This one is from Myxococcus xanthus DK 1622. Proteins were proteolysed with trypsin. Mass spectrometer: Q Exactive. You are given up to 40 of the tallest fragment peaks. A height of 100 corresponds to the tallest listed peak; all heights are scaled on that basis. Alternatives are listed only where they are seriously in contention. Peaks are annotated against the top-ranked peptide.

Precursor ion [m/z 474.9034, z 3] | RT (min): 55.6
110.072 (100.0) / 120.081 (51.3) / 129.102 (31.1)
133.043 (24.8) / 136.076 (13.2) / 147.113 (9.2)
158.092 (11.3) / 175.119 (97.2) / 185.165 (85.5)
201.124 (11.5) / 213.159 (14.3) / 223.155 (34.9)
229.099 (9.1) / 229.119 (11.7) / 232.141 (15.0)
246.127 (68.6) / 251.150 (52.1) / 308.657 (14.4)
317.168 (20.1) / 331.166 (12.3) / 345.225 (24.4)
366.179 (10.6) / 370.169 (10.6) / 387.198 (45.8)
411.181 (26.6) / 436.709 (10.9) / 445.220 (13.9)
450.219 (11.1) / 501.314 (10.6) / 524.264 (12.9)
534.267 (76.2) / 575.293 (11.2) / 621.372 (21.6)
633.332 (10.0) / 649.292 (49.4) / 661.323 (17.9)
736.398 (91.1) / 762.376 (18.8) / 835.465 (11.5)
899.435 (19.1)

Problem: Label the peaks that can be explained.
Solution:
m/z 110.072: immonium H
m/z 120.081: immonium F
m/z 133.043: a(1)
m/z 158.092: y(1)-NH3
m/z 175.119: y(1)
m/z 201.124: int. ID-CO
m/z 223.155: int. LH-CO
m/z 229.119: int. ID
m/z 246.127: a(2)
m/z 251.150: int. LH
m/z 331.166: b(5) 2+
m/z 366.179: int. HID
m/z 370.169: y(3)-NH3
m/z 387.198: y(3)
m/z 411.181: b(3)
m/z 445.220: b(7) 2+
m/z 450.219: y(7) 2+
m/z 524.264: b(4)
m/z 534.267: y(4)
m/z 575.293: y(9) 2+
m/z 633.332: a(5)
m/z 649.292: y(5)
m/z 661.323: b(5)
m/z 762.376: y(6)
m/z 899.435: y(7)

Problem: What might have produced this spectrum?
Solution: C(cam)LHLHIDFPDR (high)

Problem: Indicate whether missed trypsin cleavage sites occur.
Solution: None were missed.

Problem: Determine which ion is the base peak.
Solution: Assignment for m/z 110.072: immonium H, i.e. the immonium ion of histidine.